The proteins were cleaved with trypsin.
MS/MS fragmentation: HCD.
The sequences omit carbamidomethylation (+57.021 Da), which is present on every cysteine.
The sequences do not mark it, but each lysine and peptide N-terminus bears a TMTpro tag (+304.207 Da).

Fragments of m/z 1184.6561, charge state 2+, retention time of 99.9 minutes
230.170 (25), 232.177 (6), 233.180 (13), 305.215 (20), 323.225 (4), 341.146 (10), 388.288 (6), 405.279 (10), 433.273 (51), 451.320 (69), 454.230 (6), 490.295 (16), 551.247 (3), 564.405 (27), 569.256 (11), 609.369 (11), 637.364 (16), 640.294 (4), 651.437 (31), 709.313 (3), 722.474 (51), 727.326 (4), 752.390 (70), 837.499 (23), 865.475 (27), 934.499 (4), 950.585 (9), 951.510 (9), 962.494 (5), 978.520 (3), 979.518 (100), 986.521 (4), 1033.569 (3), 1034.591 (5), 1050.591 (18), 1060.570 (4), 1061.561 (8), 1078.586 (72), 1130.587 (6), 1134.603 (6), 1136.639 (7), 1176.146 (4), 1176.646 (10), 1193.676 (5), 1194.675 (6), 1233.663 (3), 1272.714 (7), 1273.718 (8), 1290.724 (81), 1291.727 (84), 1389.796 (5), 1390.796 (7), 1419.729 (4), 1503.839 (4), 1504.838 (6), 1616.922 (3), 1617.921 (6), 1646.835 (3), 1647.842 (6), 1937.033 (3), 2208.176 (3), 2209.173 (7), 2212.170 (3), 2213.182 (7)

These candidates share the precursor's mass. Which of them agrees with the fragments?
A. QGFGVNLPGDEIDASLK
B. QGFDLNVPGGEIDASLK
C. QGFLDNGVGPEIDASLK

QGFDLNVPGGEIDASLK, option B. Matching the b and y ions to the spectrum gives 11 for A, 20 for B and 14 for C.

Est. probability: 99%
Ions assigned:
mz,ion
451.320,y1
564.405,y2
651.437,y3
722.474,y4
837.499,y5
950.585,y6
1136.639,y8
1193.676,y9
1290.724,y10
1389.796,y11
1503.839,y12
1616.922,y13
433.273,b1
490.295,b2
637.364,b3
752.390,b4
865.475,b5
979.518,b6
1078.586,b7
1646.835,b13
1176.646,y9-NH3
1272.714,y10-H2O
962.494,b6-NH3
1060.570,b7-H2O
1061.561,b7-NH3
405.279,a1
609.369,a3
1050.591,a7
1176.146,precursor-NH3^2
341.146,int. PGGE
454.230,int. PGGEI
569.256,int. PGGEID
305.215,intact tag
1194.675,y9 isotope
1273.718,y10-H2O isotope
1291.727,y10 isotope
1390.796,y11 isotope
1504.838,y12 isotope
1647.842,b13 isotope